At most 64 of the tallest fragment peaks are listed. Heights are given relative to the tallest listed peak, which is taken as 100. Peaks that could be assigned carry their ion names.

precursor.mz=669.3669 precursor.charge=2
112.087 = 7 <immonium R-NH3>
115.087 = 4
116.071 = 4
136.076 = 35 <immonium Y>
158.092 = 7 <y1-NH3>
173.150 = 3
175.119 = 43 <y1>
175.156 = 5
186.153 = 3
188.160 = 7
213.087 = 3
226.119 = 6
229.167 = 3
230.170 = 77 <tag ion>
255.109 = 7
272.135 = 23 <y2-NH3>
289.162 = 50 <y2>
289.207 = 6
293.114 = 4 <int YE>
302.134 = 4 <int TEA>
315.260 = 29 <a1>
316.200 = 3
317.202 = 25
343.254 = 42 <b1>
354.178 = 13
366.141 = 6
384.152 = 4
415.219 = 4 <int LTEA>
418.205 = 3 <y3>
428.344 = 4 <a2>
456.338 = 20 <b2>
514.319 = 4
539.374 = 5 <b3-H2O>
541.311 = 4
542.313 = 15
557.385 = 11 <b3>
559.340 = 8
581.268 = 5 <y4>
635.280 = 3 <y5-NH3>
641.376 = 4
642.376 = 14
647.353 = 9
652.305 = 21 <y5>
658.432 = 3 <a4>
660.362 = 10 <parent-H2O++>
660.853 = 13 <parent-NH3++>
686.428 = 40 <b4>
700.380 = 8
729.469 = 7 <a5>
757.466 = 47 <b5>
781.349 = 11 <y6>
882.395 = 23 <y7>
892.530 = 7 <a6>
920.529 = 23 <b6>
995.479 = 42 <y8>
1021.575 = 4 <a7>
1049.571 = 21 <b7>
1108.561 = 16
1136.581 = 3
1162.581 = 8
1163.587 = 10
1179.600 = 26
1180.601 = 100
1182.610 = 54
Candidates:
1. (tmt)-LLTEAYENR [high]
Modified residues: a TMT 6/10/11-plex tag on the N-terminus | Chemical formula: C56[13C]4H97N14[15N]O19 | Mass error: +0.2 ppm | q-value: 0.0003 | Protein: Magnesium-chelatase subunit ChlD (chlD, O07345) | Residues: 507-515 | Protein's organism: Synechococcus elongatus | Stretches of unproven order: none

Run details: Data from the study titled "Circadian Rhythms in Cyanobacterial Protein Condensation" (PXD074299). The sample was obtained from Synechococcus elongatus PCC 7942 = FACHB-805. Pellet and supernatant proteins chloroform-methanol extracted, trypsin digested, TMT labelled and fractionated; nano C18 Reprosil column, 180 min ACN gradient, Orbitrap Fusion Lumos DDA top20 HCD. Sample details: strain: PCC 7942; time: dawn; extract: insoluble pellet fraction. The peptides result from digestion with trypsin. Spectra from Orbitrap Fusion Lumos, fragmentation method HCD.